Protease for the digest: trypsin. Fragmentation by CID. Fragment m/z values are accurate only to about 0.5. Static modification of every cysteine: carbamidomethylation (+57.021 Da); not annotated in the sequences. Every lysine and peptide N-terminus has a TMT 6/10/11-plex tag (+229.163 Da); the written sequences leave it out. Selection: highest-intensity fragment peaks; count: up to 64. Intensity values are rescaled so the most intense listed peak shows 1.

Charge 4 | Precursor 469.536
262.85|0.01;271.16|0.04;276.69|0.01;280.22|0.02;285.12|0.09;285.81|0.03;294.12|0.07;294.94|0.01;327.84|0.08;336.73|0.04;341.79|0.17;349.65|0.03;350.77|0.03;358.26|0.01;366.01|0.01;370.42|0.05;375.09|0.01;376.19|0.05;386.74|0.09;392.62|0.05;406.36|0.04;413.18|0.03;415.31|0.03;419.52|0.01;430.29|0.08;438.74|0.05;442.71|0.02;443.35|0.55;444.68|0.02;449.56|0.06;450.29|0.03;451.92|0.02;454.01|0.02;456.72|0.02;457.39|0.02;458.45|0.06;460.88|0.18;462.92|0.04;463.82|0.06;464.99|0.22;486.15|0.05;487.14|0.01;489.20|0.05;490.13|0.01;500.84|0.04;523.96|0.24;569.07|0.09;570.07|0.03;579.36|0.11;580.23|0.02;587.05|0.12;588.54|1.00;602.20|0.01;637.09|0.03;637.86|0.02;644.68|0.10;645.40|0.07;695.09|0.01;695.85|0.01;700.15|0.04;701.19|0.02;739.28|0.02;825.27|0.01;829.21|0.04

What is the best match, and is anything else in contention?
QQTIELGHHILK
Chance of being right: 99%

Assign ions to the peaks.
{"588.54": "y8++", "523.96": "y7++", "464.99": "p-H2O++++", "587.05": "b3+", "579.36": "y8-H2O++", "644.68": "y9++", "569.07": "b8++ or b3-H2O+", "489.20": "y2+", "376.19": "y1+", "486.15": "b2+", "700.15": "b4+", "829.21": "b5+", "701.19": "b4+ isotope", "490.13": "y2+ isotope", "487.14": "b2+ isotope"}

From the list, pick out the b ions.
b2, b3, b4 and b5.

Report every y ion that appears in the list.
y1, y2, y7, y8 and y9.

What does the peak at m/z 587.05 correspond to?
m/z: 587.05 | Ion: b3+ | Description: the first 3 residues (QQT), charge 1+

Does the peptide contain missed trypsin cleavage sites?
No site was missed.